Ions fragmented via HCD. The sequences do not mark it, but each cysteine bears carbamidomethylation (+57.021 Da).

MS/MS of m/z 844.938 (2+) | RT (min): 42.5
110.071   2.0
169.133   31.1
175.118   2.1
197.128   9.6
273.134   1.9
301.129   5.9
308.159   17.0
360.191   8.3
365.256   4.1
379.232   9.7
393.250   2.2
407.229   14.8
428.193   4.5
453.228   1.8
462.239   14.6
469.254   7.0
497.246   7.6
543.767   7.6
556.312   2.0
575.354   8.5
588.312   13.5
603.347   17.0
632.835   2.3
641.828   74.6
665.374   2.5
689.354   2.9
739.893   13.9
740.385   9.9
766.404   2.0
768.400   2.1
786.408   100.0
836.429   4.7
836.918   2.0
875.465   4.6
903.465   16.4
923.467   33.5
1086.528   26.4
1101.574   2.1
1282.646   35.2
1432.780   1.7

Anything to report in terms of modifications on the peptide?
Yes, the peptide is modified: cyclisation to pyroglutamate on the N-terminus.

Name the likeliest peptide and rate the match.
#1 (pyro)-QVPVPVYHPTPSQTR (99%)

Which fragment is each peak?
ion	m/z
imm(H)	110.071
int VP-28	169.133
y1	175.118
int VP	197.128
int YH-28	273.134
int YH	301.129
b3	308.159
int PVY	360.191
a4	379.232
int VPVP	393.250
b4	407.229
y8-18^2	453.228
y8^2	462.239
int PVYH	497.246
y9^2	543.767
int PVPVY	556.312
a6	575.354
y5	588.312
b6	603.347
y11^2	641.828
y6	689.354
y13^2	739.893
b7	766.404
y7-18	768.400
y7	786.408
prec-17^2	836.429
b8	903.465
y8	923.467
y9	1086.528
b10	1101.574
y11	1282.646

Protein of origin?
RING finger protein 11 (RNF11, Q9Y3C5), residues 43 to 57.

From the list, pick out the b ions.
b3, b4, b6, b7, b8 and b10.